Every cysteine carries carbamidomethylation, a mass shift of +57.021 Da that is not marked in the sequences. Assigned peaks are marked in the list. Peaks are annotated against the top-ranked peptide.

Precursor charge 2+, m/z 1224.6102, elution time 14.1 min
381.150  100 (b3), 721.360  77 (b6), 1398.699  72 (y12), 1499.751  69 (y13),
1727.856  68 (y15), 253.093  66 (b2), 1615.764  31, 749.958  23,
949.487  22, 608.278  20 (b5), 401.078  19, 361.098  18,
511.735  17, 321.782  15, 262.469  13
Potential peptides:
1. DHQINLIDTPGHVDFTIEVER, 90%
Molecular formula: C107H166N30O36 | Theoretical neutral mass: 2447.2081 Da | Error: -0.9 ppm | Cleavages seen: 6 of 20 | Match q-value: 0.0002 | Source protein: Elongation factor G (fusA, P56002) | Protein's organism: Helicobacter pylori | Measured neutral mass: 2447.206 Da | Residues the ladder does not order: D1-H2, I4-N5, I7-D8, P10-R21

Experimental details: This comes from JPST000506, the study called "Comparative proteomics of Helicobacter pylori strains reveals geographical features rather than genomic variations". Recorded for this sample: organism: Helicobacter pylori. The peptides come from proteins digested with trypsin.